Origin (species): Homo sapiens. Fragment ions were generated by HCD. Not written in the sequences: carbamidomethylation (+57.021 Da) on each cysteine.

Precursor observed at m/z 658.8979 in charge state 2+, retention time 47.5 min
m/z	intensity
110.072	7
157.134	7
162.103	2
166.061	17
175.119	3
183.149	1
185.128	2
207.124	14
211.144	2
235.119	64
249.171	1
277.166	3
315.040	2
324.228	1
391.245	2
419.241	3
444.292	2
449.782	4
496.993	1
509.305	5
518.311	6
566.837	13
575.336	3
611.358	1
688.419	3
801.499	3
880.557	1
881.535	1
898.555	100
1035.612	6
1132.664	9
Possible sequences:
1. AIPHPLIMGVIR 99%
Molecular formula: C61H105N17O13S | Bonds covered: 8 of 11 | Species: Homo sapiens | Neutral mass: 1315.781 Da
Ion assignments:
ion	m/z
y1	175.119
y4	444.292
y5	575.336
y6	688.419
y7	801.499
y8	898.555
y8^2+	449.782
y9	1035.612
y9^2+	518.311
y10	1132.664
y10^2+	566.837
b2	185.128
b4	419.241
y8-NH3	881.535
a2	157.134
a4	391.245
internal IP-CO	183.149
internal PH-CO	207.124
internal IP	211.144
internal PH	235.119
internal PLI	324.228
internal PLIMGV	611.358
Imm-H	110.072